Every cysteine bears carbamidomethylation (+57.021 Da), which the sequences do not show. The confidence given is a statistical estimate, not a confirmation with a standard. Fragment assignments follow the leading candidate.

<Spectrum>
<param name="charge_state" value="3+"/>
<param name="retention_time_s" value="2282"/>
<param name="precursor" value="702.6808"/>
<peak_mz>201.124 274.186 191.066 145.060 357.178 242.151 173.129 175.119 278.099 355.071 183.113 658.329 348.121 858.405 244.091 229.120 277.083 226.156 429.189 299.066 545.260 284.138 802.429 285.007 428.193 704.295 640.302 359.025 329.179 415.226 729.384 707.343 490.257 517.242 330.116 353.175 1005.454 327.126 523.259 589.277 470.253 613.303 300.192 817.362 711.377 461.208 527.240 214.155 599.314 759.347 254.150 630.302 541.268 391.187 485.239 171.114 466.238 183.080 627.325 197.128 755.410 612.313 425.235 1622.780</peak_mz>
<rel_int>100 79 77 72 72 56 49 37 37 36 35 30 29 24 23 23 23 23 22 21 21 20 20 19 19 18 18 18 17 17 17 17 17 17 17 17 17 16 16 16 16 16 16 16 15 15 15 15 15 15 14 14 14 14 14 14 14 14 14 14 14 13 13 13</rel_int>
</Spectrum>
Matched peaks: [(191.066, "y2 +GD"), (278.099, "y3 +S"), (391.187, "y4 +L"), (201.124, "b2 +VT"), (545.260, "b6"), (658.329, "b7 +L"), (729.384, "b8 +A"), (858.405, "b9 +E"), (1005.454, "b10 +M[Oxidation]"), (183.113, "b2-H2O"), (527.240, "b6-H2O"), (711.377, "b8-H2O"), (173.129, "a2"), (242.151, "GAL internal"), (244.091, "GAD internal"), (348.121, "AEM[Oxidation] internal"), (357.178, "DLQ internal"), (461.208, "LAEM[Oxidation] internal")]
Putative IDs: {"VTSEGALAEM[Oxidation]LGADLQILSGD": 0.90}
PTMs: oxidation on M10
Theoretical neutral mass: 2105.0198 Da
Precursor mass error: +0.4 ppm
Backbone bonds with an ion: 9 of 20
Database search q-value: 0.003
Organism: Mus musculus
Termini: one end was not made by the enzyme
Residues whose order the peaks leave open: V1-T2, S3-A6, L11-I17, G20-D21

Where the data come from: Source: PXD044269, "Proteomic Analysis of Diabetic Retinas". organism=Mus musculus. The study asks how diabetes changes the retinal proteome and O-glycoproteome in mice. Retinas from streptozotocin-induced diabetic and vehicle-treated control mice were taken 12 weeks after injection and analysed by global GeLC-MS/MS proteomics, with a separate O-glycan enriched workflow. Sample details: strain: C57BL/6J; material: retina; extract: global proteome (no glycan enrichment). Enzyme used for proteolysis: trypsin. Mass spectrometer LTQ Orbitrap Velos, fragmentation HCD.